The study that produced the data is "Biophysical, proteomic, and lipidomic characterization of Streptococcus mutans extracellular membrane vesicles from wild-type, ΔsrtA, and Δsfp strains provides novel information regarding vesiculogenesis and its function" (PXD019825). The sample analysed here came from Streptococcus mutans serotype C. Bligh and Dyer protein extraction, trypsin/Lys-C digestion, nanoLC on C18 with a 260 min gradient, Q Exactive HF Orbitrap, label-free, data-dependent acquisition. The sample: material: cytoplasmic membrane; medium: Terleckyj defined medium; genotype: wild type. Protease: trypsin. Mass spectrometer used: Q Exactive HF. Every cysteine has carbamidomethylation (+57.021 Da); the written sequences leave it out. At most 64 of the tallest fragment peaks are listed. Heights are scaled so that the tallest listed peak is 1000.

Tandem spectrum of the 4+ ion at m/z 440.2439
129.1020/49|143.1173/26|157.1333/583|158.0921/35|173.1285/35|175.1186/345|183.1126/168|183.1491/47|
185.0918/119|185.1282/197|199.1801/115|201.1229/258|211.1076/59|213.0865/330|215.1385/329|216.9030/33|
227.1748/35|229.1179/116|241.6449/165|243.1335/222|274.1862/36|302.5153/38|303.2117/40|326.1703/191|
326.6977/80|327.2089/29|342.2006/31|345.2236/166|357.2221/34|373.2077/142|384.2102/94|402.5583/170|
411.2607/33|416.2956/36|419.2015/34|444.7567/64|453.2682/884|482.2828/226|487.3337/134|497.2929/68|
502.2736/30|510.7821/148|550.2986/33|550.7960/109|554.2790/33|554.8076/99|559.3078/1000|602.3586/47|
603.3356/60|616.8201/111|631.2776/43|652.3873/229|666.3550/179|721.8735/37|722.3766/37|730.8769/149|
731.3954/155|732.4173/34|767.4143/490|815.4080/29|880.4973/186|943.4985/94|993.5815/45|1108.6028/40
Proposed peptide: ALLEVDPDFRDALKR [confident, 99%]
Modified residues: none
Molecular formula: C78H128N22O24
Matched intensity: 66%
Bond coverage: 12 of 14
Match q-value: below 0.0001
Organism: Streptococcus mutans
Explained peaks:
157.1333,a2
158.0921,y1-NH3
175.1186,y1
185.0918,int. DP-CO
185.1282,b2
199.1801,int. LL-CO
201.1229,int. EV-CO
211.1076,int. EV-H2O
213.0865,int. DP
215.1385,int. LE-CO
227.1748,int. LL
229.1179,int. EV
243.1335,int. LE
302.5153,y7 3+
303.2117,y2
342.2006,int. LEV
373.2077,y9 3+
416.2956,y3
419.2015,int. DFR
444.7567,y7-NH3 2+
453.2682,y7 2+
487.3337,y4
502.2736,y8-NH3 2+
510.7821,y8 2+
550.2986,y9-H2O 2+
550.7960,y9-NH3 2+
559.3078,y9 2+
602.3586,y5
616.8201,y10 2+
631.2776,int. PDFRD
666.3550,y11 2+
721.8735,y12-H2O 2+
722.3766,y12-H2O 2+ isotope
730.8769,y12 2+